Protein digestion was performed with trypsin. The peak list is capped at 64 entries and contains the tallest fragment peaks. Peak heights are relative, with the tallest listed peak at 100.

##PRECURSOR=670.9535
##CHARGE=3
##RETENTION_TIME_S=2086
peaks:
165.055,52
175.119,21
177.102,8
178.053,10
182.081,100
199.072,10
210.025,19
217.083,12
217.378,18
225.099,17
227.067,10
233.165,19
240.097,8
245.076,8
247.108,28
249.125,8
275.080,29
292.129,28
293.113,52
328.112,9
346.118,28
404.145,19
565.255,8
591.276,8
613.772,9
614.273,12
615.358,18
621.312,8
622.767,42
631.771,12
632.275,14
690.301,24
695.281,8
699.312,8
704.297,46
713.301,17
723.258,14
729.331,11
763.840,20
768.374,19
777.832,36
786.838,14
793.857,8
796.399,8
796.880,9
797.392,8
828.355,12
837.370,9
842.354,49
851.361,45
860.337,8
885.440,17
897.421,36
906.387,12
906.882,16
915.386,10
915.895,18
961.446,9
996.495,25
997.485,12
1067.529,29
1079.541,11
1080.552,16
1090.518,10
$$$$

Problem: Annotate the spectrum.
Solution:
| m/z | ion |
|---|---|
| 182.081 | y1 +Y |
| 245.076 | b2 +ED |
| 631.771 | b10++ |
| 713.301 | b11++ +Y |
| 786.838 | b12++ +F |
| 851.361 | b13++ +E |
| 915.386 | b14++ +Q |
| 292.129 | y2-H2O |
| 293.113 | y2-NH3 |
| 227.067 | b2-H2O |
| 328.112 | b3-H2O |
| 723.258 | b6-H2O |
| 565.255 | b9-H2O++ |
| 622.767 | b10-H2O++ |
| 704.297 | b11-H2O++ |
| 777.832 | b12-H2O++ |
| 842.354 | b13-H2O++ |
| 906.387 | b14-H2O++ |
| 906.882 | b14-NH3++ |
| 217.083 | a2 |
| 632.275 | b10++ isotope |
| 915.895 | b14++ isotope |

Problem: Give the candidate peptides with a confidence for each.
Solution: EDTEEHHLRDYFEQY (prob. 0.99)

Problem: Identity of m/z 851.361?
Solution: That's b13++ at m/z 851.361, in other words the first 13 residues (EDTEEHHLRDYFE), charge 2+.

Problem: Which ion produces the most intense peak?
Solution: Peak at m/z 182.081, assigned y1: the last residue (Y), charge 1+.

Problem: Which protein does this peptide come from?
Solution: Heterogeneous nuclear ribonucleoprotein A1 (HNRNPA1, P09651), residues 114 to 128; it is shared, with other genes numbering 2.

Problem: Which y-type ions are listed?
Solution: y1.